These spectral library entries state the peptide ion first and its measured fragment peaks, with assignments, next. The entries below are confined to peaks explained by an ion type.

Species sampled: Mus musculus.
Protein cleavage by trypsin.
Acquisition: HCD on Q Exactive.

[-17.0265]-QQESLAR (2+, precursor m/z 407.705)
	86.096[100] L/I immonium
	246.155[97] y2
	84.044[96] a1
	240.097[77] b2
	446.270[75] y4
	175.118[60] y1
	575.312[52] y5
	359.239[41] y3
	212.102[40] a2
	102.055[19] E immonium
	557.302[16] y5-H2O
	229.128[16] y2-NH3
	223.070[14] b2-NH3
	352.113[9] b3-NH3
	158.092[8] y1-NH3
	369.138[8] b3
	112.087[8] R-NH3 immonium
	438.160[7] b4-H2O
	101.071[7] Q immonium
Certainty: confident, 99%